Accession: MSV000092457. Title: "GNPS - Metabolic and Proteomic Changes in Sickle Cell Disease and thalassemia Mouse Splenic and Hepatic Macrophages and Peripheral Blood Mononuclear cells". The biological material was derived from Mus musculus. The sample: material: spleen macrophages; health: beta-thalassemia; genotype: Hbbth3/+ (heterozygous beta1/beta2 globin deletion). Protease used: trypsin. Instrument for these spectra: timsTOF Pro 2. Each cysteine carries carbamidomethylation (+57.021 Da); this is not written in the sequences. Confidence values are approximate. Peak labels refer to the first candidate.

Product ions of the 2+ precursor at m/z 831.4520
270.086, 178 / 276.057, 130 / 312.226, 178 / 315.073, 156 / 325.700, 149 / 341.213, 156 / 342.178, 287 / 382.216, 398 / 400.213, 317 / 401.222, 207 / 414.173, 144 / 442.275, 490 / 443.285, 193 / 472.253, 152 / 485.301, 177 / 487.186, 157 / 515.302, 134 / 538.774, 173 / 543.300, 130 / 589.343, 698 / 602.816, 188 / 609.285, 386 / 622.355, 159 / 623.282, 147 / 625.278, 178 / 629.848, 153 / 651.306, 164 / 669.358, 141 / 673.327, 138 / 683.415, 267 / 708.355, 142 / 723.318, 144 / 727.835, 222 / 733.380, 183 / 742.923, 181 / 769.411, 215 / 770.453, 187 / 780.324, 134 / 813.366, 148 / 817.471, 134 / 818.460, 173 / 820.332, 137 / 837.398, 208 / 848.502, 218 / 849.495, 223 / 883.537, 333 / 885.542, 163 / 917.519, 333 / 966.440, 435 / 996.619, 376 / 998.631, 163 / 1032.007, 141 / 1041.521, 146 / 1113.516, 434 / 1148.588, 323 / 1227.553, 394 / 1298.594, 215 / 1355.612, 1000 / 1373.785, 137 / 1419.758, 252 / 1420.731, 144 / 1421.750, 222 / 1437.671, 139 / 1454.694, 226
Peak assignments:
| m/z | ion |
|---|---|
| 683.415 | y6 |
| 770.453 | y7 +S |
| 883.537 | y8 +L |
| 442.275 | y8(2+) |
| 996.619 | y9 +I |
Top candidate: INAGM[Oxidation]YILSPAVLQR (likely)